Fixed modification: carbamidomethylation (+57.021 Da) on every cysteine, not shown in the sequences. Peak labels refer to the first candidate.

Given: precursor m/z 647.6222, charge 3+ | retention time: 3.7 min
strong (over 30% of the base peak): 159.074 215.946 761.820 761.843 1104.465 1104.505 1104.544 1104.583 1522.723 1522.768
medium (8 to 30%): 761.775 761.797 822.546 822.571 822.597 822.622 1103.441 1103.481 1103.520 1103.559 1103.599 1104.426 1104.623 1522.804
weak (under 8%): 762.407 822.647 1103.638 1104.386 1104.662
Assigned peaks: 762.41 y7, 1103.52 y10 +PED, 159.07 b2 +SA
First choice: SASSSPSSM[Oxidation]PEDAEKGTTR
Reliability: tentative, 60%
Competing matches: something unlisted (tentative, 40%)
Neutral mass: 1939.845 Da

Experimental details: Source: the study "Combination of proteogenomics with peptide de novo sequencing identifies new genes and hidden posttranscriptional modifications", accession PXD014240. The sample was obtained from Sordaria macrospora. Experimental condition: strain: R19027 (wild type); genotype: wild type; genome: PRJNA391581; material: mycelium; time: 7 days; medium: BMM liquid medium; method: trypsin digestion, pH 8. The digesting enzyme was trypsin.